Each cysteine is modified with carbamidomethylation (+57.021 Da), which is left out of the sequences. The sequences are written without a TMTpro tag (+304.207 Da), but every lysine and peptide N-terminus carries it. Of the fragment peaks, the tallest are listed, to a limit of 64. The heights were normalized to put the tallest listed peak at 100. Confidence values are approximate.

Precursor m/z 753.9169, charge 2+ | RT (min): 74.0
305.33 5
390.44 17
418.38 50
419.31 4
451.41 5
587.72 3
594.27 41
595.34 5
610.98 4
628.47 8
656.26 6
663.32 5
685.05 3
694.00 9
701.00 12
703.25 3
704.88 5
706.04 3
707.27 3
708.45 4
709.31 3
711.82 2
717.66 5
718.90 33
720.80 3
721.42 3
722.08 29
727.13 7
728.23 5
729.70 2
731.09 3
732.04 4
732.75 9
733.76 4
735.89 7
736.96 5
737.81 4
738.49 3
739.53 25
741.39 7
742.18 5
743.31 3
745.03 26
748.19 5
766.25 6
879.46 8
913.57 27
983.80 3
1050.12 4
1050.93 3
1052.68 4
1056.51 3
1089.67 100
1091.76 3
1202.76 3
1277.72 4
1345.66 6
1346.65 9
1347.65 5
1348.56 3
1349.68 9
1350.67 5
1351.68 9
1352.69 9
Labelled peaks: {"y5": 594.27, "y7 +GD": 766.25, "y8 +L": 879.46, "y10 +PI": 1089.67, "b1 +L": 418.38, "b3 +PI": 628.47, "b4 +L": 741.39, "b6 +GD": 913.57, "a1": 390.44, "precursor-H2O^2": 745.03, "b1+i": 419.31, "y5+i": 595.34}
Peptide candidates:
* LPILGDACSTR: 0.98
PTMs: only the fixed ones; Chemical formula: C58[13C]7H112N16[15N]2O20S; Mass error: -0.3 ppm; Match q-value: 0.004; Organism: Homo sapiens; Precursor neutral mass: 1505.819 Da; Stretches of unproven order: P2-I3, G5-D6, A7-R11

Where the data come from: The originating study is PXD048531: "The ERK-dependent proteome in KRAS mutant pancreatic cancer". This one is from Homo sapiens. Recorded for this sample: material: cultured cells; health: pancreatic ductal adenocarcinoma (KRAS mutant); extract: total peptides (global proteome); multiplexed conditions: SCH772984 1 uM vs vehicle (DMSO), 1 h and 24 h; fraction: 15. Enzyme: trypsin. Data were collected with CID fragmentation on Orbitrap Fusion Lumos. Low-resolution MS/MS; allow 0.5 m/z on fragment masses.